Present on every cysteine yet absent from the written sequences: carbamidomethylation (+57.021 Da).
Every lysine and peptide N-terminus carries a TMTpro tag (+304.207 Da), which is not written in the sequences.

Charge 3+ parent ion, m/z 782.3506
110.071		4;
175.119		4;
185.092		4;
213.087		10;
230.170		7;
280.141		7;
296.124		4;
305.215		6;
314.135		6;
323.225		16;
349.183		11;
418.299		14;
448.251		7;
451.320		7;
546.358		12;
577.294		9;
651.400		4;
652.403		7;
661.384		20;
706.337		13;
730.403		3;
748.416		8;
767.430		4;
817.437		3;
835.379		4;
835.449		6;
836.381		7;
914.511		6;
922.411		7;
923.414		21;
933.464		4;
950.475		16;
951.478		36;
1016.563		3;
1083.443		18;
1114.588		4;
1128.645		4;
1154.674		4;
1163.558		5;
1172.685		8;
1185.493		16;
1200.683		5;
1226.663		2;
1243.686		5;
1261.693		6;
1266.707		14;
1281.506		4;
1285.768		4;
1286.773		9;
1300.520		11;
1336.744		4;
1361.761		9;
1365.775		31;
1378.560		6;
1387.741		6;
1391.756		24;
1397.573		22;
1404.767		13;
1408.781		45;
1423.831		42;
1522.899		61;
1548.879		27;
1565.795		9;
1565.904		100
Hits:
1. LQDSSDPDTCSEEEVSSR (99%)
Cleavages seen: 13 of 17
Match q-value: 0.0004
From protein: Rho guanine nucleotide exchange factor 2 (Arhgef2, Q5FVC2)
Position in protein: 936-953
Organism: Rattus norvegicus
Neutral mass: 2344.030 Da
Order not fixed by the main ion series: P7-C10
Peak assignments:
175.119: y1
349.183: y3
448.251: y4
577.294: y5
706.337: y6
835.379: y7
922.411: y8
418.299: b1
546.358: b2
661.384: b3
748.416: b4
835.449: b5
950.475: b6
730.403: b4-H2O
817.437: b5-H2O
305.215: intact tag

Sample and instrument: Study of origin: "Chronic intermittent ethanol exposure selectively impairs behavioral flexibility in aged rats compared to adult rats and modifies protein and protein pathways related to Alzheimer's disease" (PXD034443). Sample: Rattus norvegicus. Conditions of this sample: material: hippocampus; time: young adult (8 weeks old at start); tmt mix: ethanol gavage and water gavage rats; fraction: 1. Digestion was done with trypsin. The instrument used was Q Exactive HF.